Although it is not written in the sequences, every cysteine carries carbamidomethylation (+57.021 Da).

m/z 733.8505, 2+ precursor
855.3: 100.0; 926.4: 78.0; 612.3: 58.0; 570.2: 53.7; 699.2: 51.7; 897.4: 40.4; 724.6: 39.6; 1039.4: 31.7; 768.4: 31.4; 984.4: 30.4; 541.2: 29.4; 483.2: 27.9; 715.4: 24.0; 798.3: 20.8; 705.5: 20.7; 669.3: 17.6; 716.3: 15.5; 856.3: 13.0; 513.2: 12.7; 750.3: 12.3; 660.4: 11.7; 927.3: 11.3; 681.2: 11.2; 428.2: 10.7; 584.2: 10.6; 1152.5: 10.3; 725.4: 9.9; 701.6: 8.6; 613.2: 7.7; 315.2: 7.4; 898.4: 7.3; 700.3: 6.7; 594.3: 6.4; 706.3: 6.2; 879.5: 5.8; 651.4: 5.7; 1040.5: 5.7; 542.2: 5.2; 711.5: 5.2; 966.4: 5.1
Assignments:
483.2 → y4
570.2 → y5 +S
699.2 → y6 +E
798.3 → y7 +V
855.3 → y8 +G
926.4 → y9 +A
1039.4 → y10 +L
1152.5 → y11 +L
705.5 → y13 2+ +PC
315.2 → b3 +GPC
428.2 → b4 +L
541.2 → b5 +L
612.3 → b6 +A
669.3 → b7 +G
768.4 → b8 +V
897.4 → b9 +E
984.4 → b10 +S
660.4 → b13 2+ +PTH
681.2 → y6-H2O
594.3 → b6-H2O
651.4 → b7-H2O
750.3 → b8-H2O
879.5 → b9-H2O
966.4 → b10-H2O
513.2 → a5
584.2 → a6
724.6 → parent-H2O 2+
542.2 → b5 iso1
613.2 → b6 iso1
700.3 → y6 iso1
856.3 → y8 iso1
898.4 → b9 iso1
927.3 → y9 iso1
1040.5 → y10 iso1
Shortlist:
* GPCLLAGVESPTHE 99%
PTMs: only the fixed ones
Formula: C62H99N17O22S
Calculated mass: 1465.6871 Da
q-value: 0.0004
Measured neutral mass: 1465.686 Da
Specificity: one end was not made by the enzyme

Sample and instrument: Conditions of this sample: run type: standard; material: synthetic tryptic peptide pool. Spectra from Orbitrap Fusion ETD, fragmentation method CID. Low-resolution MS/MS; allow 0.5 m/z on fragment masses. These are synthetic peptides, not a digest.